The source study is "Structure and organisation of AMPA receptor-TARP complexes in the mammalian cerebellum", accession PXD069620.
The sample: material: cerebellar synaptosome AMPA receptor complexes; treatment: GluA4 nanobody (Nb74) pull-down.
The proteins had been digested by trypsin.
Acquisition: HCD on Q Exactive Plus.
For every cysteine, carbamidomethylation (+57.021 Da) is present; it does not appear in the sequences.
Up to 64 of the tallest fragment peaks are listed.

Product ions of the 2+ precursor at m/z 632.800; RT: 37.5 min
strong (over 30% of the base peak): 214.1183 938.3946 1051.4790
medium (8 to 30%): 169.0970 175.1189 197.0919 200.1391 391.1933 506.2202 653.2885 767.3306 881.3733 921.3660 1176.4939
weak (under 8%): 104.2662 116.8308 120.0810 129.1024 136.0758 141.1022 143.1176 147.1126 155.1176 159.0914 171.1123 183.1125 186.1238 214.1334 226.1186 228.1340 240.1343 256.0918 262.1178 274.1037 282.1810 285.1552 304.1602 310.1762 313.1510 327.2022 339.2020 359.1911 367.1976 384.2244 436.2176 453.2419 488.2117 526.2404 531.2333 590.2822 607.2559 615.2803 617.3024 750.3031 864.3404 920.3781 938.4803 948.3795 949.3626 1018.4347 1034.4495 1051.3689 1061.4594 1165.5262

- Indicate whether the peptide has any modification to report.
  No reportable modification.

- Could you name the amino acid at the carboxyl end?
  Arginine, symbol R.

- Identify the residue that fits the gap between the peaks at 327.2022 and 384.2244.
  The observed gap, 57.0222, agrees with the residue mass of glycine (G), 57.0215.

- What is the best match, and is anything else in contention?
  #1 VNIGNNFDSER: secure, 99%

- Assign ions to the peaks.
  imm F 120.0810; internal-IG-CO 143.1176; internal-IG 171.1123; y1 175.1189; a2 186.1238; b2-NH3 197.0919; internal-NI-CO 200.1391; b2 214.1183; internal-NI 228.1340; internal-NF 262.1178; internal-NIG 285.1552; y2 304.1602; b3-NH3 310.1762; b3 327.2022; b4-NH3 367.1976; b4 384.2244; y3 391.1933; y4-H2O 488.2117; y4 506.2202; y9²⁺ 526.2404; y5 653.2885; y6-NH3 750.3031; y6 767.3306; y7-NH3 864.3404; y7 881.3733; y8-H2O 920.3781; y8-NH3 921.3660; y8 938.3946; y9-NH3 1034.4495; y9 1051.4790; y10 1165.5262

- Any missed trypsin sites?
  No missed sites.

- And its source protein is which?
  Cerebellin 1 precursor (CBLN1, A8S2B8), residues 91 to 101.

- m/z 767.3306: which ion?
  Identity of m/z 767.3306: y6 - the last 6 residues (NFDSER), charge 1+.

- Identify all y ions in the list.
  y1, y2, y3, y4, y5, y6, y7, y8, y9 and y10.